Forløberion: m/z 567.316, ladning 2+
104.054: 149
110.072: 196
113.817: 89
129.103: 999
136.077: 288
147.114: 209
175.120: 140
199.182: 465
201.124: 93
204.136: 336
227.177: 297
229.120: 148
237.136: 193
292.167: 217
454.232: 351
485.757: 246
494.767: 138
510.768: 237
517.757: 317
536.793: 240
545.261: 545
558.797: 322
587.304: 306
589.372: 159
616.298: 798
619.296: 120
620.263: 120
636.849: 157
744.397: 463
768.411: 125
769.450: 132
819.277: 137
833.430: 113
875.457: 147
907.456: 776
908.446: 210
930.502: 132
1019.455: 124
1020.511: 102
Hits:
1. LLYKAPEDGK (confident, 99%)
PTMs: none | Formula: C52H84N12O16 | Theoretical neutral mass: 1132.6128 Da | Cleavages seen: 6 of 9 | From protein: NAD(P)-dependent iron-only hydrogenase diaphorase component flavoprotein (SAMN02745219_01251, A0A1M6EML6) | Location: 92-101 | Observed mass: 1132.617 Da | Residues the ladder does not order: P6-D8
Fragment ions: y1 at 147.114; y2 at 204.136; y5 at 545.261; y6 at 616.298; y7 at 744.397; y8 at 907.456; y8^2 at 454.232; b2 at 227.177; b5 at 589.372; b8 at 930.502; y1-H2O at 129.103; b9-NH3^2 at 485.757; a2 at 199.182; internal YK at 292.167; Imm-Y at 136.077

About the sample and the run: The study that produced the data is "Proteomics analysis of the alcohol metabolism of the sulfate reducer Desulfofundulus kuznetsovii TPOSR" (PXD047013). Sample: Desulfofundulus sp. TPOSR. Sample conditions: strain: TPOSR (DSM 110707); genome: GCF_011393055.1; material: cells; treatment: lactate (20 mM) as electron donor; time: mid-exponential phase. Digestion of the proteins employed trypsin. Precursors were fragmented using HCD; instrument: Orbitrap Exploris 480.